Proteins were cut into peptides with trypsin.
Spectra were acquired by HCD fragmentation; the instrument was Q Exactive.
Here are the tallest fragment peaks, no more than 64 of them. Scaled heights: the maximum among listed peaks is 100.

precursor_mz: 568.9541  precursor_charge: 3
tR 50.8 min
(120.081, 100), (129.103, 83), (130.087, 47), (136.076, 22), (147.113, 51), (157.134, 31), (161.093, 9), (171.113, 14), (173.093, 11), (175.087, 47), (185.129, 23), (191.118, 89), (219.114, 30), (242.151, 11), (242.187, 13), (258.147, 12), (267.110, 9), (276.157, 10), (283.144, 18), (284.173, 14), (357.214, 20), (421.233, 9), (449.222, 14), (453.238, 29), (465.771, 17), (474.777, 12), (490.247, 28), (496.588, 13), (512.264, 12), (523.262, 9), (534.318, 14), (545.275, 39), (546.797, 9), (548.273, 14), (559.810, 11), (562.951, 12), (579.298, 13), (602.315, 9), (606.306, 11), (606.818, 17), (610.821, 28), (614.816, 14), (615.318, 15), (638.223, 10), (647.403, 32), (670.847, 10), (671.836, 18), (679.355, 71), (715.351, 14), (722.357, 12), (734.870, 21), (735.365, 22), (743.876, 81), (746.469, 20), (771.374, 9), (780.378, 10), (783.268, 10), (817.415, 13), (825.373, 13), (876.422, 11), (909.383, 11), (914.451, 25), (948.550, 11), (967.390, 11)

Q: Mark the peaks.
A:
147.11  y1 +K
276.16  y2 +E
548.27  y5 +ANS
546.80  y9++
610.82  y10++ +Q
679.36  y11++ +H
453.24  y11+++
743.88  y12++ +E
817.42  y13++ +F
545.28  y13+++
219.11  b2 +AF
449.22  b7++
579.30  b9++ +FL
614.82  b10++ +A
671.84  b11++ +N
715.35  b12++ +S
129.10  y1-H2O
130.09  y1-NH3
258.15  y2-H2O
173.09  y3-H2O++
602.32  y10-NH3++
670.85  y11-NH3++
734.87  y12-H2O++
735.37  y12-NH3++
606.31  b10-NH3++
771.37  b13-NH3++
191.12  a2
562.95  p-H2O+++
157.13  internal LA-CO
185.13  internal LA
267.11  internal EH
120.08  imm(F)
615.32  b10++ iso1

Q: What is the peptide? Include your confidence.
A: AFEHQQRFLANSEK
Certainty: 99%
Lower-ranked matches: -